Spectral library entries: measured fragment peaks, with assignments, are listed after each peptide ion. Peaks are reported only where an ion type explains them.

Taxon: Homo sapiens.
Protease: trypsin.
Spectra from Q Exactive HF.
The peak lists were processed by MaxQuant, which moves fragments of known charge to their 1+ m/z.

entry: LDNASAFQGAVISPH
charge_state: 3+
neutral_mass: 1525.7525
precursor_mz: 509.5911
mass/charge  INTENSITY  ion
156.077  97.2  y1
158.093  6.4  NA-CO internal
159.078  4.6  AS internal
171.113  6.9  AV internal
185.093  4.7  SP internal
186.087  12.2  NA internal
201.123  18.9  a2
228.134  10.1  GAV internal
229.119  9.3  b2
230.077  10.4  DN internal
235.119  54.7  y2-H2O
253.130  100.0  y2
255.108  6.9  NAS-H2O internal
273.121  6.2  NAS internal
276.135  8.1  FQ internal
301.114  5.7  DNA internal
322.151  6.0  y3-H2O
340.161  29.6  y3
343.162  7.6  b3
453.246  20.5  y4
483.223  4.8  b5-H2O
552.315  8.9  y5
554.258  10.2  b6-H2O
555.244  9.2  b6-NH3
572.269  13.2  b6
680.372  7.8  y7
ID confidence: 99%